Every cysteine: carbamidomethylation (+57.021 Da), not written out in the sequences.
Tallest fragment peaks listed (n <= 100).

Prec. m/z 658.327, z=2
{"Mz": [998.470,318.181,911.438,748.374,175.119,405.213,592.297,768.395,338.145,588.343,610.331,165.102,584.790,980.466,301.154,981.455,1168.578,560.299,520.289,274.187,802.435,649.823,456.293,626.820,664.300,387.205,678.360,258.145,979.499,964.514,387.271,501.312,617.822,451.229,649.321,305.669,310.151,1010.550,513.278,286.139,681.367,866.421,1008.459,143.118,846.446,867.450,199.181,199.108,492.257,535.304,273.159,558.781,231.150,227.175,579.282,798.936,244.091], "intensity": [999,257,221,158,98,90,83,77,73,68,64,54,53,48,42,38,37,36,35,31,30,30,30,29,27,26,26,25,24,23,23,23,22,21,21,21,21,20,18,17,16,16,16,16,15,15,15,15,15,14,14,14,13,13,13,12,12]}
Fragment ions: 143.12 imm. K(ac), 175.12 y1, 258.15 internal-K(ac)S, 274.19 y2, 301.15 b2-17, 318.18 b2, 387.21 b3-18, 387.27 y3, 405.21 b3, 501.31 y4, 584.79 y9^2, 588.34 y5, 649.32 prec-18^2, 649.82 prec-18^2 13C, 748.37 y6, 911.44 y7, 980.47 y8-18, 998.47 y8, 1168.58 y9
Candidates, best first:
1) FK(ac)SYCSNLVR 70%
2) (ac)-FKSYCSNLVR 25%
From protein: FACT complex subunit SPT16 (SUPT16H, Q9Y5B9); Protein positions: 279-288; Protein's organism: Homo sapiens; Measured neutral mass: 1314.639 Da

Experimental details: This one is from Homo sapiens. Experimental condition: run type: fraction series; strain: Jurkat; material: cell lysate; extract: ubiquitinated peptides (COFRADIC enrichment); method: Q Exactive. The digesting enzyme was trypsin. Fragmentation | HCD.